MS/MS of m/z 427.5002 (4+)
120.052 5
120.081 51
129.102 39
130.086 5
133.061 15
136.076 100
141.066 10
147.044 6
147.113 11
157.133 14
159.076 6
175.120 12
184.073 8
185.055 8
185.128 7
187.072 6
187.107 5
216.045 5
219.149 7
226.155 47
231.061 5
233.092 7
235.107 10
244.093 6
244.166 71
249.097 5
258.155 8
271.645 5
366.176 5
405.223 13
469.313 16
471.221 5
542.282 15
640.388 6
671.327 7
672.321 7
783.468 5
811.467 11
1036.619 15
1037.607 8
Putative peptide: LADQPERLTTLPKPK [0.90]
Elemental formula: C76H131N21O23 | Precursor error: -0.6 ppm | Bonds covered: 5 of 14 | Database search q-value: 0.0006 | Precursor neutral mass: 1705.972 Da | Order not fixed by the main ion series: L1-A2, D3-Q4, P5-L11, P12-K13
Explained peaks:
  147.11 y(1)
  244.17 y(2)
  469.31 y(4)
  640.39 y(11)++
  185.13 b(2)
  129.10 y(1)-H2O
  130.09 y(1)-NH3
  226.16 y(2)-H2O
  157.13 a(2)

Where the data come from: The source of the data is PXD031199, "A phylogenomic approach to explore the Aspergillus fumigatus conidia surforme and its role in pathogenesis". Recorded for this sample: material: conidial surface peptides (trypsin shaving); medium: potato dextrose agar. Digestion: trypsin. MS instrument: Q Exactive HF.